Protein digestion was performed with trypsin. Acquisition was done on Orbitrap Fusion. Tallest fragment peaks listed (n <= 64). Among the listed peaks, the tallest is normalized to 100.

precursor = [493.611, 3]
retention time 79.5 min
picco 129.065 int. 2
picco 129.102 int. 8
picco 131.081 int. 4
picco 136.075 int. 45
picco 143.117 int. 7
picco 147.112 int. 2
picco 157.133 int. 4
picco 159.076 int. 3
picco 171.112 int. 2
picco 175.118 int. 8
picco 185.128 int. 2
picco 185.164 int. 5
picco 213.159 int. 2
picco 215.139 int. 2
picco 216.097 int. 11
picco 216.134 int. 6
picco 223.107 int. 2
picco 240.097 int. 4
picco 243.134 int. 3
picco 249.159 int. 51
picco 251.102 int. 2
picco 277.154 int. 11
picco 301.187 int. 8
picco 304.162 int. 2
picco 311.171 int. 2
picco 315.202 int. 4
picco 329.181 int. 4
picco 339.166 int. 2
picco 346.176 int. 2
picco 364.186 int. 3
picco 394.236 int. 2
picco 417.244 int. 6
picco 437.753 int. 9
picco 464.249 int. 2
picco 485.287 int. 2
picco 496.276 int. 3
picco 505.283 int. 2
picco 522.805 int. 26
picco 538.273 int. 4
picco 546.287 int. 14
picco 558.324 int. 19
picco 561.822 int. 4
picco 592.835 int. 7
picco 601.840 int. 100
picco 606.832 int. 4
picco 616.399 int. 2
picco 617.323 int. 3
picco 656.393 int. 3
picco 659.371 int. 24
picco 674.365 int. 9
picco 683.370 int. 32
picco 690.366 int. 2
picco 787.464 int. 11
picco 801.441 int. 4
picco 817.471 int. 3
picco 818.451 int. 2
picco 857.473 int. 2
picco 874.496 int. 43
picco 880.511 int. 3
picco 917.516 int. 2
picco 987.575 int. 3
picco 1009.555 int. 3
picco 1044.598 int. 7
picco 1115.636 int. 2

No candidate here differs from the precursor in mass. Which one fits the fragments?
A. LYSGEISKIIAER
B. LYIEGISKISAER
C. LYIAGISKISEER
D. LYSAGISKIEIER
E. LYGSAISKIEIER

Answer: D

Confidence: confident
Ion assignments:
mz,ion
129.065,int AG
131.081,int SA-CO
136.075,imm Y
143.117,int GI-CO
159.076,int SA
171.112,int GI
175.118,y(1)+
215.139,int IE-CO
216.097,int SAG
216.134,int SK
223.107,int YS-CO
243.134,int IE
249.159,a(2)+
251.102,int YS
277.154,b(2)+
304.162,y(2)+
329.181,int SAGI
346.176,b(3)-H2O+
364.186,b(3)+
394.236,y(6)++
417.244,y(3)+
437.753,y(7)++
485.287,y(8)-H2O++
522.805,y(9)++
546.287,y(4)+
558.324,y(10)++
592.835,y(11)-H2O++
601.840,y(11)++
659.371,y(5)+
674.365,y(12)-H2O++
683.370,y(12)++
787.464,y(6)+
857.473,y(7)-NH3+
874.496,y(7)+
987.575,y(8)+
1044.598,y(9)+
1115.636,y(10)+